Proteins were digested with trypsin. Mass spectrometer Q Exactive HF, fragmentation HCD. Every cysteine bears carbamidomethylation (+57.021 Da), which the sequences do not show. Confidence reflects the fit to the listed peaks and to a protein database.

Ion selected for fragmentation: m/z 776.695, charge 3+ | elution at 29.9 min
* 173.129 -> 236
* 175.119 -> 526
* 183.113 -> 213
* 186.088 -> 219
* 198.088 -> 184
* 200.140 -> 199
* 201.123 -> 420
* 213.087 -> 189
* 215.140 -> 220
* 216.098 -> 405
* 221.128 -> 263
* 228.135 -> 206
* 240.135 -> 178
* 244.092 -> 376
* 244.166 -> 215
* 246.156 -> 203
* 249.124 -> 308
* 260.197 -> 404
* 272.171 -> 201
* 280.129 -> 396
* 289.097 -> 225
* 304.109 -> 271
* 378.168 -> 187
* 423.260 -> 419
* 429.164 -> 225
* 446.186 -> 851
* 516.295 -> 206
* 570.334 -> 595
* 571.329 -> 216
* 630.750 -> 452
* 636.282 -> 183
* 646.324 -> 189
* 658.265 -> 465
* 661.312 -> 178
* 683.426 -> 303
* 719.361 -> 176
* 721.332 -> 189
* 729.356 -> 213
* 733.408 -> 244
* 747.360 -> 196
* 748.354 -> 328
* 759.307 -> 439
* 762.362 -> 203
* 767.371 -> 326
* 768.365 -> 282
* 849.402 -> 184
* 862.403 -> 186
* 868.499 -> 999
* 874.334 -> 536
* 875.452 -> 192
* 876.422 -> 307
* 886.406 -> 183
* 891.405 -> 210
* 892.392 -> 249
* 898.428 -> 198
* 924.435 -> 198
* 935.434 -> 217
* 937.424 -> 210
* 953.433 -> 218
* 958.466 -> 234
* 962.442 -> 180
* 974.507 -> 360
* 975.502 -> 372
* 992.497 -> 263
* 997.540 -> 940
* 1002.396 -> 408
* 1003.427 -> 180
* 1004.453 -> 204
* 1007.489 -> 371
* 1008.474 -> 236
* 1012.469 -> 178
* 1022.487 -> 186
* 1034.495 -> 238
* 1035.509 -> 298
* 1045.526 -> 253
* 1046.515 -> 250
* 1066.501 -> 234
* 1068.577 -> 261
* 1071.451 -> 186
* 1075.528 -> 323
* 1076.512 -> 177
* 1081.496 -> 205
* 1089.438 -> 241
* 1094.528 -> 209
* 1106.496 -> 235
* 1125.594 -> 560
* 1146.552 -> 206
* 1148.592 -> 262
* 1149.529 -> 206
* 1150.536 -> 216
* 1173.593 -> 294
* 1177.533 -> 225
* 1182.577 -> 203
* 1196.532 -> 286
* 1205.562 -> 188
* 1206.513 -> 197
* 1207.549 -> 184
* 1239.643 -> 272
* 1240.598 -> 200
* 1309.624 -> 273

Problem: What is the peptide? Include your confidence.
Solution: KSDDPDTDQSNGAEGQIFYLK
Match confidence: 99%

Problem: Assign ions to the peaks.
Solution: y2 = 260.197, y3 = 423.260, b4-NH3 = 429.164, b4 = 446.186, y4 = 570.334, b12++ = 630.750, b6 = 658.265, y5 = 683.426, y13-NH3++ = 719.361, b7 = 759.307, y7 = 868.499, b8 = 874.334, y8 = 997.540, b9 = 1002.396, y9 = 1068.577, b10 = 1089.438, y10 = 1125.594, y11 = 1239.643, y12-NH3 = 1309.624

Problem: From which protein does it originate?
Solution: 14-3-3 domain-containing protein (pdam_00009441, A0A3M6TGC9, Pocillopora damicornis), residues 112 to 132 (shared; other genes: 1).

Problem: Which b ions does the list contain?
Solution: b4, b6, b7, b8, b9, b10 and b12.

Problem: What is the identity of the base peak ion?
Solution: The ion observed at m/z 868.499 is y7. It represents the last 7 residues (GQIFYLK), charge 1+.